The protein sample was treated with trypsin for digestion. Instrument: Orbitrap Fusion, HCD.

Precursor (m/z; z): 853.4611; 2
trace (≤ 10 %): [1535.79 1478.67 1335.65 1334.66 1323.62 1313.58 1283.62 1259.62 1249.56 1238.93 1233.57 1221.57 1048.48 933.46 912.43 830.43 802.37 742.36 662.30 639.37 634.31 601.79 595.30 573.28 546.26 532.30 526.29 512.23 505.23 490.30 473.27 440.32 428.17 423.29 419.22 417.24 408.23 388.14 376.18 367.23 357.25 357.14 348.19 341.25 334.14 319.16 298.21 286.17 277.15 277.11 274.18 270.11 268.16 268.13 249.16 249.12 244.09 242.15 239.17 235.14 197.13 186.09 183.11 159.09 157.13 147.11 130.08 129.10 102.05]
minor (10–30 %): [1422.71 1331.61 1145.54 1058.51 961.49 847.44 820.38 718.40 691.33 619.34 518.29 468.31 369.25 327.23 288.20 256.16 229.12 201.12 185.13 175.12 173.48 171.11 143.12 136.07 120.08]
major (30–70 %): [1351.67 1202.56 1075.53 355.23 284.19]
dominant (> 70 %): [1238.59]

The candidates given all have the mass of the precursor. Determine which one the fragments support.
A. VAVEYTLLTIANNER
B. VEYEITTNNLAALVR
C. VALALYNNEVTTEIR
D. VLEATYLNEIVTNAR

C, namely VALALYNNEVTTEIR. b and y ions with a match: 3 for A, 4 for B, 17 for C and 1 for D.

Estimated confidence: 99%
Matched peaks: y1 (175.12), y2 (288.20), y3 (417.24), y4 (518.29), y5 (619.34), y6 (718.40), y7 (847.44), y8 (961.49), y9 (1075.53), y10 (1238.59), y11 (1351.67), y12 (1422.71), y13 (1535.79), b2 (171.11), b3 (284.19), b4 (355.23), b5 (468.31), y9-17 (1058.51), y10-17 (1221.57), a2 (143.12), a4 (327.23), a5 (440.32), int. AL-28 (157.13), int. VT-18 (183.11), int. AL (185.13), int. VT (201.12), int. EV (229.12), int. NE (244.09), int. ALA (256.16), int. LAL (298.21), int. ALY (348.19), int. ALAL (369.25), int. LYNN (505.23), E immonium (102.05), Y immonium (136.07)